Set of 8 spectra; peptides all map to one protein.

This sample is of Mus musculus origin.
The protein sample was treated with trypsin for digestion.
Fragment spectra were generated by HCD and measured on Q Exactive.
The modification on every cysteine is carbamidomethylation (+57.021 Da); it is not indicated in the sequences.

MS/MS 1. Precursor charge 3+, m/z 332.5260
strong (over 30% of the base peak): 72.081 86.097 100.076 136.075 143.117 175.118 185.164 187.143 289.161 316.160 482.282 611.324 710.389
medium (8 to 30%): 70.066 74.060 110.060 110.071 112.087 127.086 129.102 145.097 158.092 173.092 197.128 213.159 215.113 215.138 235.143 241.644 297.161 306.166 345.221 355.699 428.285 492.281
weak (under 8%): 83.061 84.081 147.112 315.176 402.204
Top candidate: ATLVEHGIR
Conf.: secure, 99%
Assignments:
mz,ion
175.118,y1+
345.221,y3+
482.282,y4+
241.644,y4++
611.324,y5+
306.166,y5++
710.389,y6+
355.699,y6++
173.092,b2+
158.092,y1-NH3+
297.161,y5-H2O++
145.097,a2+
185.164,int(LV-CO)
187.143,int(TL-CO)
197.128,int(TL-H2O)
213.159,int(LV)
215.138,int(TL)
72.081,imm(V)
74.060,imm(T)
86.097,imm(L/I)
110.071,imm(H)
112.087,imm(R-NH3)

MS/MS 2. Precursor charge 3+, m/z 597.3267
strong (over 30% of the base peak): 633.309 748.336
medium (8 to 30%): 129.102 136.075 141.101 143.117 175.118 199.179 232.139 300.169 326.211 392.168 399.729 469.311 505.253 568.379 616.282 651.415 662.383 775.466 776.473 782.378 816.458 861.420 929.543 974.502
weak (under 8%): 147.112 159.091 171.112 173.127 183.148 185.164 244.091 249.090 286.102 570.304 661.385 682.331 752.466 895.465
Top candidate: KNLLVTM[Oxidation]LIDQLCGR
Conf.: secure, 99%
Assignments:
mz,ion
175.118,y1+
232.139,y2+
392.168,y3+
505.253,y4+
633.309,y5+
748.336,y6+
861.420,y7+
974.502,y8+
469.311,b4+
568.379,b5+
816.458,b7+
929.543,b8+
616.282,y5-NH3+
651.415,b6-H2O+
326.211,b6-H2O++
752.466,b7-CH4SO+
399.729,b7-H2O++
244.091,int(DQ)
249.090,int(TM[Oxidation])

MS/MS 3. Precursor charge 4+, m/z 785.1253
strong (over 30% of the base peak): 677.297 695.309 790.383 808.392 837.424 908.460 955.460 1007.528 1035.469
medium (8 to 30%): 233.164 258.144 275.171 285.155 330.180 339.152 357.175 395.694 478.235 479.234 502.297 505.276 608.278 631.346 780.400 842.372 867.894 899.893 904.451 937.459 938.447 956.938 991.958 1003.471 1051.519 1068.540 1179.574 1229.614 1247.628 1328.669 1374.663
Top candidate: HNQVESIFLSAIDM[Oxidation]YGHQFCIENLQK
Conf.: secure, 99%
Assignments:
mz,ion
275.171,y2+
502.297,y4+
631.346,y5+
904.451,y7+
1051.519,y8+
1179.574,y9+
842.372,y13++
899.893,y14++
991.958,y16++
1035.469,y17++
479.234,b4+
608.278,b5+
695.309,b6+
808.392,b7+
955.460,b8+
478.235,b8++
1068.540,b9+
258.144,y2-NH3+
867.894,y14-CH4SO++
1003.471,y17-CH4SO++
677.297,b6-H2O+
339.152,b6-H2O++
790.383,b7-H2O+
395.694,b7-H2O++
937.459,b8-H2O+
780.400,a7+
357.175,int(QVE)

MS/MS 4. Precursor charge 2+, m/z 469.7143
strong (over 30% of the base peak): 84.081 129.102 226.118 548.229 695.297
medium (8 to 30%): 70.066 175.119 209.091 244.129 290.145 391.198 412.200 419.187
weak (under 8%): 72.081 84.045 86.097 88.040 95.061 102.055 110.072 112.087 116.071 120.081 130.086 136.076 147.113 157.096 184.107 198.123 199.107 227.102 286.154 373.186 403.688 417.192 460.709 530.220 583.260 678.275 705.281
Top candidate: DKFEEDR
Conf.: secure, 99%
Assignments:
mz,ion
175.119,y1+
290.145,y2+
419.187,y3+
548.229,y4+
695.297,y5+
412.200,y6++
244.129,b2+
391.198,b3+
530.220,y4-H2O+
678.275,y5-NH3+
403.688,y6-NH3++
226.118,b2-H2O+
227.102,b2-NH3+
373.186,b3-H2O+
88.040,a1+
460.709,p-H2O++
84.045,imm(E-H2O)
84.081,imm(K-NH3)
102.055,imm(E)
112.087,imm(R-NH3)
120.081,imm(F)

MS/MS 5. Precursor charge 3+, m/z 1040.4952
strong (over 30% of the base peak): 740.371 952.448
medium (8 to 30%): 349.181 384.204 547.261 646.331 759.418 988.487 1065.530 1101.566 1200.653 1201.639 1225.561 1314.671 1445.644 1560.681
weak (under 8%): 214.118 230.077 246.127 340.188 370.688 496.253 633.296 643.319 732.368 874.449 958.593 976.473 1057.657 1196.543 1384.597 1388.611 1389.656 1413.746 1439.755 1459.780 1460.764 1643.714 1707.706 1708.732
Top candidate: VFHYVLDNLVNVM[Oxidation]NGYCLPDPFFSSR
Conf.: secure, 99%
Assignments:
mz,ion
349.181,y3+
496.253,y4+
643.319,y5+
740.371,y6+
370.688,y6++
952.448,y8+
1065.530,y9+
1225.561,y10+
1388.611,y11+
1445.644,y12+
384.204,b3+
547.261,b4+
646.331,b5+
759.418,b6+
874.449,b7+
988.487,b8+
1101.566,b9+
1200.653,b10+
1314.671,b11+
1413.746,b12+
214.118,int(VN)
230.077,int(DN)

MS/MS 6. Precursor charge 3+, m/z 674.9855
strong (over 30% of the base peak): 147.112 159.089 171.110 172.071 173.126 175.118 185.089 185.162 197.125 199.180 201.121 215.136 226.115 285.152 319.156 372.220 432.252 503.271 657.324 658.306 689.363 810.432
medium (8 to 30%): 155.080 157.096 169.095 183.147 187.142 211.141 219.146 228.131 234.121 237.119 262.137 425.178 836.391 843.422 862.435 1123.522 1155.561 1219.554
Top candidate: NGIAFM[Oxidation]GPPSQAM[Oxidation]WALGDK
Conf.: secure, 99%
Assignments:
mz,ion
147.112,y1+
262.137,y2+
319.156,y3+
432.252,y4+
503.271,y5+
689.363,y6+
836.391,y7+
1219.554,y11+
172.071,b2+
285.152,b3+
159.089,imm(W)

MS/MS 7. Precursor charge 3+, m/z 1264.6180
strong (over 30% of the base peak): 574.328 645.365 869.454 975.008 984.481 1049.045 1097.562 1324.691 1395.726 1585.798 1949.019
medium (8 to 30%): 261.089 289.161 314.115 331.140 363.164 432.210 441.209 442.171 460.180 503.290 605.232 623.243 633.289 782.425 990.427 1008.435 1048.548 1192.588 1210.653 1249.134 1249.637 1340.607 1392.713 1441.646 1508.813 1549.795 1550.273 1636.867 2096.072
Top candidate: EMAQYASNITSVLCQFPSQQIANILDSHAATLNR
Conf.: secure, 99%
Assignments:
mz,ion
289.161,y2+
503.290,y4+
574.328,y5+
645.365,y6+
782.425,y7+
869.454,y8+
984.481,y9+
1097.562,y10+
1210.653,y11+
1324.691,y12+
1395.726,y13+
1508.813,y14+
1636.867,y15+
1949.019,y18+
975.008,y18++
2096.072,y19+
1048.548,y19++
1192.588,y21++
1249.134,y22++
1392.713,y25++
1549.795,y28++
261.089,b2+
460.180,b4+
623.243,b5+
1008.435,b9+
314.115,b3-H2O+
442.171,b4-H2O+
605.232,b5-H2O+
990.427,b9-H2O+
331.140,int(MAQ)
363.164,int(AQY)
441.209,int(PSQQ)
1049.045,y19++ isotope
1249.637,y22++ isotope

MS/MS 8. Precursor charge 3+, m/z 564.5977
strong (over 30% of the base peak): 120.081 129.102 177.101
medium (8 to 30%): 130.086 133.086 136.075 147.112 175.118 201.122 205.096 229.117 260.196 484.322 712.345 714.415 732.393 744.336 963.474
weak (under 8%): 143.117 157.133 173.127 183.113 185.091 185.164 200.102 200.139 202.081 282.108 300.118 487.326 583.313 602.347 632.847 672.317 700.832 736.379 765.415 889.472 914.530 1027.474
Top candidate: GFSGGMKDM[Oxidation]YDQVLK
Conf.: probable, 95%
Assignments:
mz,ion
147.112,y1+
260.196,y2+
487.326,y4+
602.347,y5+
765.415,y6+
1027.474,y8+
672.317,y11++
700.832,y12++
744.336,y13++
205.096,b2+
129.102,y1-H2O+
130.086,y1-NH3+
963.474,y8-CH4SO+
712.345,y13-CH4SO++
177.101,a2+
202.081,int(SGG)
120.081,imm(F)
136.075,imm(Y)

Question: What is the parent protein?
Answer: Acetyl-CoA carboxylase 1 (Acaca, Q5SWU9).